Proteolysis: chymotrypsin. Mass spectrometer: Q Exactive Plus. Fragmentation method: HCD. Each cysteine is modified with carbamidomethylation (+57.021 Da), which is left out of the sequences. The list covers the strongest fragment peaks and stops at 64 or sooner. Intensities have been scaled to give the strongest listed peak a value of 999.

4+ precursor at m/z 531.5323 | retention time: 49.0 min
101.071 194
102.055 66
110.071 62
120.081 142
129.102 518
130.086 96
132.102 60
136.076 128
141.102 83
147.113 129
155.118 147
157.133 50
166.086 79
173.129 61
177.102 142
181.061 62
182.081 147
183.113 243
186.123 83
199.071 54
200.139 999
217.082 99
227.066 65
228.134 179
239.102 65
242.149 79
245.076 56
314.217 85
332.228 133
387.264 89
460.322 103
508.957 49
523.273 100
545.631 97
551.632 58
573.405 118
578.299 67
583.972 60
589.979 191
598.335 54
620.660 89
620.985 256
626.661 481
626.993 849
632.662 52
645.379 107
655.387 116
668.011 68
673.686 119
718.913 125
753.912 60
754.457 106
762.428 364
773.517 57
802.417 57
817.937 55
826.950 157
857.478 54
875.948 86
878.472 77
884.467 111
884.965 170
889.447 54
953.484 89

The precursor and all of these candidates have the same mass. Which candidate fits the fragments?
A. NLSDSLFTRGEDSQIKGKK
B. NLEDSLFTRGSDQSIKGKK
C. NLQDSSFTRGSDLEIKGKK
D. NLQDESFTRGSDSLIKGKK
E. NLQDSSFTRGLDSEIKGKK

(D)

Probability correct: 99%
Peaks accounted for:
| m/z | ion |
|---|---|
| 147.113 | y1 |
| 332.228 | y3 |
| 460.322 | y4 |
| 573.405 | y5 |
| 773.517 | y7 |
| 387.264 | y7^2 |
| 645.379 | y12^2 |
| 718.913 | y13^2 |
| 762.428 | y14^2 |
| 826.950 | y15^2 |
| 551.632 | y15^3 |
| 884.467 | y16^2 |
| 589.979 | y16^3 |
| 632.662 | y17^3 |
| 228.134 | b2 |
| 129.102 | y1-18 |
| 130.086 | y1-17 |
| 314.217 | y3-18 |
| 753.912 | y14-17^2 |
| 817.937 | y15-18^2 |
| 875.948 | y16-17^2 |
| 200.139 | a2 |
| 101.071 | imm. Q |
| 102.055 | imm. E |
| 120.081 | imm. F |
| 884.965 | y16^2+i |